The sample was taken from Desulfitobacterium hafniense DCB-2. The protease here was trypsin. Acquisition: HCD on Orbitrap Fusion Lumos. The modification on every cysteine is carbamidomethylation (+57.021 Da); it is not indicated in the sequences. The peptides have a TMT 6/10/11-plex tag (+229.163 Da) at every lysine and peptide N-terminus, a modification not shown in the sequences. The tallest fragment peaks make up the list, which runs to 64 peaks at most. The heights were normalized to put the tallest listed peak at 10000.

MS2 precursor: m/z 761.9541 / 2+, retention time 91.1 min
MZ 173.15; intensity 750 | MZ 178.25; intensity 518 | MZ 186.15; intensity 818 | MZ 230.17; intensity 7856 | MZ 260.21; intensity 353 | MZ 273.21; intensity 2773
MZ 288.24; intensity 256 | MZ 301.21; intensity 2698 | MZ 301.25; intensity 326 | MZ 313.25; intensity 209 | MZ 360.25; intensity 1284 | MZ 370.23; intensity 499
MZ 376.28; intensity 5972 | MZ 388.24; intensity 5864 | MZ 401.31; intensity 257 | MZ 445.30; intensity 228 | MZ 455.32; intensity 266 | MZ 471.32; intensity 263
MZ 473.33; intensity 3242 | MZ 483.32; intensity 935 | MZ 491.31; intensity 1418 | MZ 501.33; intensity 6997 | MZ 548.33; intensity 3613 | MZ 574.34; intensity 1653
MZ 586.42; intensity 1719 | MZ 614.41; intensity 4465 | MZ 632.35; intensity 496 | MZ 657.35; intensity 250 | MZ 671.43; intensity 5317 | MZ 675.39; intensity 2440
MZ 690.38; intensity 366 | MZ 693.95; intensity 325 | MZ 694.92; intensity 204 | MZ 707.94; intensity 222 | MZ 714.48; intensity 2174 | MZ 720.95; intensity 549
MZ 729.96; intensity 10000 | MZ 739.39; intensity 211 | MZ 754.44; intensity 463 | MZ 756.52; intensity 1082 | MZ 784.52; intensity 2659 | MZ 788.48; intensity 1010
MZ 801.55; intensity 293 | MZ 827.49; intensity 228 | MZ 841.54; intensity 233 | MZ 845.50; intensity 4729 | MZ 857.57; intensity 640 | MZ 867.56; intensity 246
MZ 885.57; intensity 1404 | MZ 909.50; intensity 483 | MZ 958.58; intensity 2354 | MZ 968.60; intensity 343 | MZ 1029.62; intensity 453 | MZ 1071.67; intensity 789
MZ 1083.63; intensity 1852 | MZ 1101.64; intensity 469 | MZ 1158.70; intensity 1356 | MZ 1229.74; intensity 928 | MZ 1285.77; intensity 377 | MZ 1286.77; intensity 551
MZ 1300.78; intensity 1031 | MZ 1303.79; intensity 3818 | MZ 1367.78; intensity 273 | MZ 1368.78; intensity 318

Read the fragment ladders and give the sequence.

The uncharged mass of the precursor at m/z 761.9541 (2+) is 1521.894 Da.

Reading from the C-terminal end, the y series starts at water plus a proton (19.018):
y1 376.28: +357.26 = K(+229.16)
y2 491.31: +115.03 = D
y4 739.39: +248.08 = a gap that could be M(+15.99) + T
y6 909.50: +170.11 = a gap that could be A + V, or G + L/I
MH+ minus the last y ion: 613.40 = a gap, left open

Reading from the N-terminal end, the b series starts at a proton (1.007):
b1 301.21: +300.20 = A with the terminal +229.16
b2 388.24: +87.03 = S
b3 501.33: +113.09 = L/I
b4 614.41: +113.08 = L/I
b5 671.43: +57.02 = G
b6 784.52: +113.09 = L/I
b7 885.57: +101.05 = T
Delta mass, final b ion to full peptide (MH+ minus water): 619.32 = a gap, left open

From b 885.57, y 491.31 and the neutral mass: 147.03 = M(+15.99)

The match is ASLIGLTM[Oxidation]DK (calculated mass 1521.884 Da). Caveat: nothing in these steps tells L from I.

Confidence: 99%
Matched peaks: parent-CH4SO 2+ at 729.96; tag ion at 230.17; b3 at 501.33; y1 at 376.28; b2 at 388.24; b5 at 671.43; y6-CH4SO at 845.50; b4 at 614.41; a3 at 473.33; a1 at 273.21; b1 at 301.21; b6 at 784.52; y4-CH4SO at 675.39; y7-CH4SO at 958.58; b9-CH4SO at 1083.63; a4 at 586.42; y3-CH4SO at 574.34; y2 at 491.31; b7 at 885.57; y9-CH4SO at 1158.70; a2 at 360.25; a6 at 756.52; y5-CH4SO at 788.48; b3-H2O at 483.32; y8-CH4SO at 1071.67; a7 at 857.57; b2-H2O at 370.23; y6 at 909.50; b8-CH4SO at 968.60; b7-H2O at 867.56; y4 at 739.39